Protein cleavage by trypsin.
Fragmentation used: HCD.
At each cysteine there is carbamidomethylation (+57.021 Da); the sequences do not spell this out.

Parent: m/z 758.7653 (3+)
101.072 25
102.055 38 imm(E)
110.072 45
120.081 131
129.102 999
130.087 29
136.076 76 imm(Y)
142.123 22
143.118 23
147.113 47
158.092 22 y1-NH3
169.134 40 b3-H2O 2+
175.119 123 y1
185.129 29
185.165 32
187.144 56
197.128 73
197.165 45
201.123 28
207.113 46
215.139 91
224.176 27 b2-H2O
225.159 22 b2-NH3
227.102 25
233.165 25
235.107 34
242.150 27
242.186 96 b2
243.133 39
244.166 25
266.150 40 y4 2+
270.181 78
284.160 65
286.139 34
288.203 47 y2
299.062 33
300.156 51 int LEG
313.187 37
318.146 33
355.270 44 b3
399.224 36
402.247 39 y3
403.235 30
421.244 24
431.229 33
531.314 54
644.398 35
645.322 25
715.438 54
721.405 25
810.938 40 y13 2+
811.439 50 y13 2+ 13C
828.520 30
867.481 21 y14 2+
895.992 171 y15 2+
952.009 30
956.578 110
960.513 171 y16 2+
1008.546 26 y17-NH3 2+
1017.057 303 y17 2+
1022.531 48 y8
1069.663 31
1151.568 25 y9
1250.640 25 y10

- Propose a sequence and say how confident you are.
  {"IKLEGIITRVETYLNENLR": 0.99}

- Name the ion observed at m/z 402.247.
  Assignment for m/z 402.247: y3, i.e. the last 3 residues (NLR), charge 1+.

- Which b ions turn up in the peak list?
  b2 and b3.